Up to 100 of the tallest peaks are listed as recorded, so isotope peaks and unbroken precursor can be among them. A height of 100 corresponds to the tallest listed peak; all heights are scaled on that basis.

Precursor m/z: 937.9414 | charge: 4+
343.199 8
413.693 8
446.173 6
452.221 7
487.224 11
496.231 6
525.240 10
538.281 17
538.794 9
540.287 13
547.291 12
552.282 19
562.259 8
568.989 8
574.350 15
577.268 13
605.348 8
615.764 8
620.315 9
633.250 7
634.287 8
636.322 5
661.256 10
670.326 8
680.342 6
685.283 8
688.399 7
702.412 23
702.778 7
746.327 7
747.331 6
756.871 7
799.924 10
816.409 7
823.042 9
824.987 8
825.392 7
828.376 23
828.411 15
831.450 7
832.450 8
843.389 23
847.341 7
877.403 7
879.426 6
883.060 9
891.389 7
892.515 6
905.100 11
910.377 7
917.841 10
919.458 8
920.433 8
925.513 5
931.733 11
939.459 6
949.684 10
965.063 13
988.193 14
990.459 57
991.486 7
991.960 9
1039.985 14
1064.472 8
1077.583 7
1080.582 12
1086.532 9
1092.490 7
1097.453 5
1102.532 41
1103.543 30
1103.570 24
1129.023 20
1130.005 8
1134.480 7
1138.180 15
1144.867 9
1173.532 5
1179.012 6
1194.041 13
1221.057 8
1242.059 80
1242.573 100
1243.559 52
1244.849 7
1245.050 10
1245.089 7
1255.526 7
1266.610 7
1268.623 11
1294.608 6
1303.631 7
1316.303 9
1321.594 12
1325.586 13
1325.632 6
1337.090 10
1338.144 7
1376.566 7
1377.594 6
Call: VETHTFQFLYPEGDEFHFMNAETFEQISLNK
Probability correct: 90%
Modified residues: none
Mass error: +4.6 ppm
Bonds covered: 9 of 30
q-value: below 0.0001
Protein match: Elongation factor P (efp, A5FFT9)
Residues: 65-95
Taxon: Flavobacterium johnsoniae
Observed mass: 3747.736 Da
Stretches of unproven order: V1-Q7, P11-E12, G13-E22, T23-F24, I27-K31
Peak assignments: 574.350 [y5], 702.412 [y6], 831.450 [y7], 540.287 [y9 2+], 1129.023 [y19 2+], 1242.059 [y21 2+], 828.376 [y21 3+], 920.433 [y23 3+], 843.389 [b7], 990.459 [b8], 1103.570 [b9], 552.282 [b9 2+], 1266.610 [b10], 343.199 [y6-NH3 2+], 825.392 [b7-H2O], 413.693 [b7-NH3 2+], 487.224 [b8-NH3 2+], 1086.532 [b9-NH3], 1377.594 [b23-NH3 2+]

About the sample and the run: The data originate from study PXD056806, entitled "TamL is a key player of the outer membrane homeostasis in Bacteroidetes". The sample material stems from Flavobacterium johnsoniae. Recorded for this sample: medium: CYE medium. The proteins were cleaved with trypsin. MS/MS acquired on timsTOF Pro.